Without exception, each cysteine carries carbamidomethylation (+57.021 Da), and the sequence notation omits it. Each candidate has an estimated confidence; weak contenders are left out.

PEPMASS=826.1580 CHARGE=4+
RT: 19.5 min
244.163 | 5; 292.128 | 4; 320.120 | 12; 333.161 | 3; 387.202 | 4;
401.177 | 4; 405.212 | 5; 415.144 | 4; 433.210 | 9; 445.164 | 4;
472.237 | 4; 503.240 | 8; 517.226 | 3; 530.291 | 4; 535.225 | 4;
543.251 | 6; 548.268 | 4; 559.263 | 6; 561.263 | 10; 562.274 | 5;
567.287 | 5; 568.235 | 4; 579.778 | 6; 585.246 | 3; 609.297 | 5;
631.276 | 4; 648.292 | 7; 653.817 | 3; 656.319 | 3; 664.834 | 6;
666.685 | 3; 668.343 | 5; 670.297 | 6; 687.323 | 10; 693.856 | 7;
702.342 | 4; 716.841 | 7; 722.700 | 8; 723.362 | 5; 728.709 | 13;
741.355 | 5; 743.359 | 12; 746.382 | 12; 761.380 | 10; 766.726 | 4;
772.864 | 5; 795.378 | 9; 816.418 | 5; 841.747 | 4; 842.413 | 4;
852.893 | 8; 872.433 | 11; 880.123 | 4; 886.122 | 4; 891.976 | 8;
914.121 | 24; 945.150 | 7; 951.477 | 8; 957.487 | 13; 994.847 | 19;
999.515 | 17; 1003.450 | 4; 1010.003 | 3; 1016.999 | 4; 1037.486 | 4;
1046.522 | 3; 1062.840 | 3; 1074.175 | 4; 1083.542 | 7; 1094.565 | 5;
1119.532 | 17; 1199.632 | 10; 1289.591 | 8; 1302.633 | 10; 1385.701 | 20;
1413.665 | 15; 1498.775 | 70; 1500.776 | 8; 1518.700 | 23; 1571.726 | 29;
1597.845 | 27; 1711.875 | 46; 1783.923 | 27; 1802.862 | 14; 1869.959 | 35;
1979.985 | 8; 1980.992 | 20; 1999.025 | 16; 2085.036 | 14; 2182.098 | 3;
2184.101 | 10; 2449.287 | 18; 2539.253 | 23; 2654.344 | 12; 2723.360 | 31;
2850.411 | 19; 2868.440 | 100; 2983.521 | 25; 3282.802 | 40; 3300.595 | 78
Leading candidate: N(+0.98)GFIQSLKDDPSQSANVLGEAQKLNDSQAPK as its M+1 isotope
Confidence in the match: fairly high
Mods: deamidation on N1; Formula: C140H226N40O52; Theoretical neutral mass: 3299.6270 Da; Intensity explained: 57%; From protein: Immunoglobulin G-binding protein A (spa, P38507)
Assignments:
* 244.163 = y2
* 292.128 = a3
* 320.120 = b3
* 401.177 = int QSAN
* 405.212 = a4
* 415.144 = int DDPS
* 433.210 = b4
* 445.164 = int NDSQ
* 472.237 = int LKDD
* 530.291 = y5
* 543.251 = b5-H2O
* 561.263 = b5
* 631.276 = b6-NH3
* 648.292 = b6
* 656.319 = y12-NH3^2+
* 664.834 = y12^2+
* 666.685 = y19^3+
* 741.355 = y7-H2O
* 743.359 = b7-H2O
* 761.380 = b7
* 795.378 = b15^2+
* 872.433 = y8
* 886.122 = b25^3+
* 891.976 = y17^2+
* 914.121 = y26^3+
* 999.515 = y19^2+
* 1119.532 = b10
* 1199.632 = y11
* 1385.701 = y13
* 1413.665 = b13-H2O
* 1498.775 = y14
* 1518.700 = b14
* 1571.726 = b15-H2O
* 1597.845 = y15
* 1711.875 = y16
* 1802.862 = b17
* 1869.959 = y18
* 1979.985 = y19-H2O
* 1980.992 = y19-NH3
* 2085.036 = y20
* 2182.098 = y21
* 2723.360 = y26-NH3
* 2850.411 = y27-H2O
* 2868.440 = y27

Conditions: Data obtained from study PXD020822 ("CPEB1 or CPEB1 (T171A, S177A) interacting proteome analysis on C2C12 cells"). The sample was prepared from Mus musculus. Sample conditions: strain: C2C12; material: myoblast cells; treatment: mVenus antibody immunoprecipitation; time: 48 hours after transfection; medium: DMEM with 10% fetal bovine serum. The proteins were cleaved with trypsin. Instrument = timsTOF Pro.